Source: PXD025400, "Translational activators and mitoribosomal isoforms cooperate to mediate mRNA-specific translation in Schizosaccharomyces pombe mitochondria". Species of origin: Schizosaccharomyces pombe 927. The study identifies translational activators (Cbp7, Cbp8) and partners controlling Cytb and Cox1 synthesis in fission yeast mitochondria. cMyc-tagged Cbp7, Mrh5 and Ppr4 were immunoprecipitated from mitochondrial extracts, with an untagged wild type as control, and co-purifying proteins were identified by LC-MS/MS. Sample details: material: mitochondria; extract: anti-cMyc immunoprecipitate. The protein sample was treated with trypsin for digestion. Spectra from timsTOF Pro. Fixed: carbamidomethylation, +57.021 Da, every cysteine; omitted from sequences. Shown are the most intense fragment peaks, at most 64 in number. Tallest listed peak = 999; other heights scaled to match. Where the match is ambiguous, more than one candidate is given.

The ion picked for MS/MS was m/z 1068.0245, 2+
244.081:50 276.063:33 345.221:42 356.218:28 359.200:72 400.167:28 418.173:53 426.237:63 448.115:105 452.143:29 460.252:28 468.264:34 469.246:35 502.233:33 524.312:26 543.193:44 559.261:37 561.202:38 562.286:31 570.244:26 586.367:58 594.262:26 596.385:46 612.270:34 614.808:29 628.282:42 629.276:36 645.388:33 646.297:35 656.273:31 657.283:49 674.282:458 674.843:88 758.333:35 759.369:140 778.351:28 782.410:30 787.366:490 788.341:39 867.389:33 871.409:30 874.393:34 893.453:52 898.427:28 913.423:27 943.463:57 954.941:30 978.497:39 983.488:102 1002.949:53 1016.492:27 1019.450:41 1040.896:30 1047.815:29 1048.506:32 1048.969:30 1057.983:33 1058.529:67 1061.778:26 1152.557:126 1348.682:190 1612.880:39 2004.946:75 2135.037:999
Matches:
  ILDCGDIPVSSYDNQLAVR (prob. 99%)
Modifications: only the fixed ones
Formula: C91H147N25O32S
Theoretical neutral mass: 2134.0365 Da
Matched intensity: 64%
Bond coverage: 9 of 18
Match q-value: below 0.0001
Protein match: Putative agmatinase 2 (SPBC8E4.03, O42887)
Position in protein: 143-161
Organism: Schizosaccharomyces pombe
Measured neutral mass: 2134.034 Da
Peak annotations: y3 345.221 | int DCGD 448.115 | b4 502.233 | b5 559.261 | y5 586.367 | b6-18 656.273 | b6 674.282 | y12^2+ 674.843 | a7 759.369 | b7 787.366 | y17^2+ 954.941 | y8 978.497 | b9 983.488 | y9-17 1048.506 | y10 1152.557 | y12 1348.682 | y18-17 2004.946 | precursor 2135.037